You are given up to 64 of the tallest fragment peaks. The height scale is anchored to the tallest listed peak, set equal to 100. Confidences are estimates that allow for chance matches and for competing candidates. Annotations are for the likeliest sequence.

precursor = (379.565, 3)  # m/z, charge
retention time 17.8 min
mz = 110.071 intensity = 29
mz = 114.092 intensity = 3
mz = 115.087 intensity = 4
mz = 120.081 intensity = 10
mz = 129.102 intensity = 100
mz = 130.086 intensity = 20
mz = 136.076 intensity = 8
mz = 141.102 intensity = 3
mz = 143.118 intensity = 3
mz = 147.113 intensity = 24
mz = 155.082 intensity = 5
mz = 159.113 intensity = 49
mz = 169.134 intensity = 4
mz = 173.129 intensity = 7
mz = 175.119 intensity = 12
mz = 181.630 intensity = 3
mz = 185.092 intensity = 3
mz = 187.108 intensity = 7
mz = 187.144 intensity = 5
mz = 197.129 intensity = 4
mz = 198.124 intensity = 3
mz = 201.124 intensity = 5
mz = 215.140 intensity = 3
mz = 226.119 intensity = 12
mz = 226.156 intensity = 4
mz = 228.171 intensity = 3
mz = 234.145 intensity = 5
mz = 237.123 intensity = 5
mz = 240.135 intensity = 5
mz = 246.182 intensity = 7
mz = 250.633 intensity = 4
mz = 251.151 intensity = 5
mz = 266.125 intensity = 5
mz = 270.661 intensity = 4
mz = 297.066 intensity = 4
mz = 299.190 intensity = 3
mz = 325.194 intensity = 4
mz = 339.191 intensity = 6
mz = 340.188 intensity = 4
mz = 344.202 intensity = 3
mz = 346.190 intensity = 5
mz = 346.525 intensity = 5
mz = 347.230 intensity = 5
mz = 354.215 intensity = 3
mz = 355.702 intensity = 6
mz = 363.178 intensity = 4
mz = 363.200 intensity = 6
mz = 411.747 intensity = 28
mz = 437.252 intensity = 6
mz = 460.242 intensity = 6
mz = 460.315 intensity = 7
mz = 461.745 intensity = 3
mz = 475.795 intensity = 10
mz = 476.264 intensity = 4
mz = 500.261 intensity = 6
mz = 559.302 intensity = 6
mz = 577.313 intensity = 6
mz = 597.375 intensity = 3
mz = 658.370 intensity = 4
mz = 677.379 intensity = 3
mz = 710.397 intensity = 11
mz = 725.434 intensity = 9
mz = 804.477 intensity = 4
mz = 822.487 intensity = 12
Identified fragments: y1 +K at 147.11, y3 +SL at 347.23, y4 +I at 460.32, y5 +H at 597.38, y5(2+) at 299.19, b7 at 677.38, b7(2+) at 339.19, y1-H2O at 129.10, y1-NH3 at 130.09, a2 at 143.12, imm H at 110.07
Top candidate: AVLGQAHISLK (probable)
Modified residues: none; Theoretical neutral mass: 1135.6713 Da; Explained intensity: 37%; Bond coverage: 4 of 10; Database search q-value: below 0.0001; Neutral mass: 1135.673 Da; Order taken from the database: A1-A6, S9-L10

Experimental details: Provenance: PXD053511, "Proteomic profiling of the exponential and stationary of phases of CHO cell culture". Species sampled: Cricetulus griseus. The proteins were cleaved with trypsin. Note that the data were acquired on Orbitrap Eclipse with HCD fragmentation.